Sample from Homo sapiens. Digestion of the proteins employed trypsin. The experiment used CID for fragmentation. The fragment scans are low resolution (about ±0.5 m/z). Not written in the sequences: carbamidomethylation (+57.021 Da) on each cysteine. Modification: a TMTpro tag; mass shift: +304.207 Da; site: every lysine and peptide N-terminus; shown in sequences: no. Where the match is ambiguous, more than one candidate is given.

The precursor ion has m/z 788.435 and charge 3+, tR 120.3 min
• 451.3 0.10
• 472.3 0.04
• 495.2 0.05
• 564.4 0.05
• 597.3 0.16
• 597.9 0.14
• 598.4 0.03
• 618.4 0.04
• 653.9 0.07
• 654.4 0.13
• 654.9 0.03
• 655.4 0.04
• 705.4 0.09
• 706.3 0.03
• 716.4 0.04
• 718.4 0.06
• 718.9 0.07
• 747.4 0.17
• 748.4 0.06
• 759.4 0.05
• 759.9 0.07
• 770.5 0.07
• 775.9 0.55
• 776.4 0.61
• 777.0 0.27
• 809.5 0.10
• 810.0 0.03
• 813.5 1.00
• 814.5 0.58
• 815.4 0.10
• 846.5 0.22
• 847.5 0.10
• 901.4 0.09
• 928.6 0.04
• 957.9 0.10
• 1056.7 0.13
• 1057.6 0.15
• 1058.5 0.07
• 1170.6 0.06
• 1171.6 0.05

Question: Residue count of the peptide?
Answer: Length: 18 residues.

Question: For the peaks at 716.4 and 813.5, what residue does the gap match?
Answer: The residue mass of proline (P) is 97.1, which matches the gap of 97.1.

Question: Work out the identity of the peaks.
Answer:
| m/z | ion |
|---|---|
| 813.5 | y7+ |
| 776.4 | b11++ |
| 814.5 | y7+ isotope |
| 846.5 | b5+ |
| 747.4 | b4+ |
| 597.3 | b8++ |
| 1057.6 | y9+ |
| 1056.7 | b7+ |
| 847.5 | b5+ isotope |
| 653.9 | b9++ |
| 1058.5 | y9+ isotope |
| 718.9 | b10++ |
| 1170.6 | y10+ |
| 748.4 | b4+ isotope |
| 1171.6 | y10+ isotope |
| 759.4 | y13++ |
| 472.3 | y4+ |
| 928.6 | y8+ |
| 618.4 | b3+ |
| 716.4 | y6+ |

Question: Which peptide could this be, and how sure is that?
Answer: ALEEVPIHIEDPPFPSLR
Match probability: 99%
Lower-ranked matches: none close

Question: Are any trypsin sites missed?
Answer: Zero missed sites.